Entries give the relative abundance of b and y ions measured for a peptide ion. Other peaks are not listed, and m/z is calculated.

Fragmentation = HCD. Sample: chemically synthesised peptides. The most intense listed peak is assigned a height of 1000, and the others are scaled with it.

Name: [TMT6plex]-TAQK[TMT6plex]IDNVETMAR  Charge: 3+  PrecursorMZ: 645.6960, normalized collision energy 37
175.119	1000 y1
331.218	130 b1
402.255	87 b2
444.289	130 b4++
478.244	174 y4
500.831	87 b5++
530.314	43 b3
558.345	652 b6++
607.287	87 y5
615.366	348 b7++
664.901	130 b8++
703.387	43 y10++
729.422	261 b9++
767.416	43 y11++
779.946	217 b10++
802.935	130 y12++
820.398	348 y7
845.466	87 b11++
880.984	348 b12++
935.425	87 y8
1048.509	43 y9

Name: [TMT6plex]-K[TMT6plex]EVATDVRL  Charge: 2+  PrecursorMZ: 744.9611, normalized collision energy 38
288.203	20 y2
387.271	1000 y3
443.792	20 b4++
494.316	20 b5++
502.298	10 y4
551.829	170 b6++
587.428	60 b1
601.363	40 b7++
674.383	10 y6
679.414	60 b8++
716.471	70 b2
773.452	30 y7
815.539	40 b3
886.576	30 b4
902.494	20 y8
987.624	20 b5
1102.651	530 b6
1201.719	20 b7

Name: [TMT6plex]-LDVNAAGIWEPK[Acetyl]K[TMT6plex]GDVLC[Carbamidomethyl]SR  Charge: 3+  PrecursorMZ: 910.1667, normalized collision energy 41
175.119	200 y1
262.151	100 y2
343.254	250 b1
422.182	90 y3
458.281	1000 b2
535.266	80 y4
557.350	230 b3
582.324	30 y8++
634.334	610 y5
667.377	20 y9++
671.393	460 b4
715.903	290 y10++
742.430	330 b5
749.361	50 y6
780.424	30 y11++
806.383	130 y7
813.467	230 b6
870.488	600 b7
873.464	30 y12++
958.517	10 y14++
983.572	190 b8
1048.083	20 b15++
1163.640	30 y8
1169.652	40 b9
1277.691	20 b19++
1298.694	50 b10
1333.746	20 y9
1430.799	170 y10
1559.841	20 y11
1745.921	20 y12

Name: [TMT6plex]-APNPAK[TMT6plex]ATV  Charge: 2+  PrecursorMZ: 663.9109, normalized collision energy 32
301.207	1000 b1
398.260	20 b2
408.263	80 y6++
465.285	10 y7++
512.303	130 b3
513.811	160 y8++
519.329	210 b6++
554.848	200 b7++
605.371	230 b8++
647.429	70 y4
680.393	30 b5
718.466	20 y5
815.519	200 y6
929.562	30 y7
1026.615	490 y8

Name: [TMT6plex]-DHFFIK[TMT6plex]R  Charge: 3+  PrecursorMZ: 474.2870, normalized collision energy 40
175.119	620 y1
241.632	170 b2++
266.692	30 y2++
315.166	140 b3++
323.234	20 y3++
345.197	760 b1
388.700	60 b4++
396.768	50 y4++
470.303	90 y5++
482.256	1000 b2
532.377	30 y2
538.832	520 y6++
629.324	350 b3
645.461	40 y3
776.393	220 b4
792.529	90 y4
889.477	90 b5
939.598	90 y5

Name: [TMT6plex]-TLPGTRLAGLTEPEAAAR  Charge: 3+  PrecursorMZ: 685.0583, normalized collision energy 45
175.119	1000 y1
246.156	120 y2
307.666	40 y6++
317.193	100 y3
331.218	720 b1
388.230	590 y4
428.266	100 b6++
444.302	870 b2
484.808	10 b7++
517.273	70 y5
520.327	20 b8++
548.837	140 b9++
598.376	190 b4
605.379	130 b10++
614.326	950 y6
655.903	140 b11++
677.875	20 y13++
699.424	110 b5
720.425	400 b12++
743.368	110 y7
768.951	50 b13++
805.436	100 y16++
833.472	140 b14++
844.416	210 y8
855.525	20 b6
861.979	20 y17++
868.991	30 b15++
904.509	10 b16++
940.028	30 b17++
957.500	80 y9
1014.521	280 y10
1085.559	280 y11
1096.668	10 b9
1198.643	150 y12
1439.842	30 b12

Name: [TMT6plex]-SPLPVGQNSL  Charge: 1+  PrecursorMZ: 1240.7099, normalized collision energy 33
317.202	380 b1
333.177	30 y3
414.255	50 b2
461.235	20 y4
518.257	40 y5
527.339	1000 b3
617.325	10 y6
624.392	70 b4
714.378	630 y7
723.460	370 b5
780.482	140 b6
827.462	40 y8
908.540	160 b7
924.515	210 y9
1022.583	120 b8
1109.615	70 b9

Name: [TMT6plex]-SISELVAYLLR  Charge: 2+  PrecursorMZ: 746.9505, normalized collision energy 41
175.119	1000 y1
288.203	120 y2
317.202	580 b1
401.287	90 y3
430.286	220 b2
517.318	130 b3
564.350	60 y4
635.388	110 y5
646.361	700 b4
734.456	90 y6
759.445	760 b5
847.540	130 y7
858.513	330 b6
929.551	460 b7
976.583	30 y8
1063.615	90 y9
1092.614	50 b8
1176.699	40 y10

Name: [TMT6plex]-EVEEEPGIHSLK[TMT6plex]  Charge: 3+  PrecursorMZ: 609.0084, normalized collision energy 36
357.229	540 y4++
359.213	80 b1
376.276	340 y1
413.771	10 y5++
458.281	120 b2
489.360	380 y2
490.808	340 y7++
555.329	20 y8++
576.392	1000 y3
587.324	210 b3
625.317	120 b9++
668.833	80 b10++
713.451	390 y4
716.366	370 b4
725.375	30 b11++
845.409	760 b5
883.556	40 y6
942.462	40 b6
980.609	60 y7
999.483	500 b7
1112.567	290 b8

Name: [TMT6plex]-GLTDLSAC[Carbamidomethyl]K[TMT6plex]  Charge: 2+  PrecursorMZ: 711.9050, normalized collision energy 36
287.192	230 b1
376.276	230 y1
400.276	240 b2
501.323	110 b3
536.306	260 y2
607.344	220 y3
616.350	1000 b4
694.376	350 y4
729.434	240 b5
807.460	580 y5
816.466	240 b6
887.504	140 b7
922.487	160 y6
1023.534	240 y7
1047.534	80 b8
1136.618	60 y8

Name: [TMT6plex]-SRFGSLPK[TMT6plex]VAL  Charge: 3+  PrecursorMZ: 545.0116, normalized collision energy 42
132.102	274 y1
203.139	274 y2
237.155	389 b2++
302.207	32 y3
317.202	95 b1
339.200	137 b4++
378.763	74 y5++
382.716	568 b5++
439.258	400 b6++
473.303	137 b2
487.785	389 b7++
658.916	147 y10++
659.465	189 y4
666.414	326 b8++
677.393	74 b4
715.948	84 b9++
756.518	1000 y5
764.425	232 b5
869.602	74 y6
877.509	316 b6
956.634	32 y7
974.562	147 b7
1160.724	63 y9

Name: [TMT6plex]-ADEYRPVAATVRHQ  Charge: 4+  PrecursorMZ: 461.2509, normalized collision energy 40
147.076	390 y1
270.156	30 y4++
284.135	290 y2
301.207	150 b1
320.680	60 y5++
356.198	30 y6++
416.234	800 b2
432.724	1000 b5++
440.236	360 y3
481.251	200 b6++
489.778	20 y9++
520.289	250 b12+++
530.785	610 b7++
539.305	430 y4
545.277	700 b3
565.976	30 b13+++
566.303	630 b8++
601.822	260 b9++
640.353	340 y5
649.360	30 y11++
652.346	170 b10++
701.880	100 b11++
708.340	120 b4
711.390	190 y6
713.881	20 y12++
771.395	60 y13++
779.931	50 b12++
782.427	100 y7
864.441	20 b5
881.495	30 y8
978.548	20 y9

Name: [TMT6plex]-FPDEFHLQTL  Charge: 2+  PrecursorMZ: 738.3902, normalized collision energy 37
132.102	70 y1
233.150	50 y2
361.208	50 y3
377.239	260 b1
501.748	790 y8++
558.290	150 b7++
589.318	270 b3
611.351	30 y5
622.319	120 b8++
718.361	470 b4
865.429	1000 b5
1002.488	140 y8
1099.542	10 y9
1115.572	20 b7

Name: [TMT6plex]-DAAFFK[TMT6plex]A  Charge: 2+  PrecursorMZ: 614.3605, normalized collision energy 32
345.197	1000 b1
416.234	500 b2
447.313	410 y2
487.271	940 b3
569.837	650 b6++
594.381	600 y3
634.340	980 b4
741.450	760 y4
781.408	560 b5
812.487	630 y5
883.524	910 y6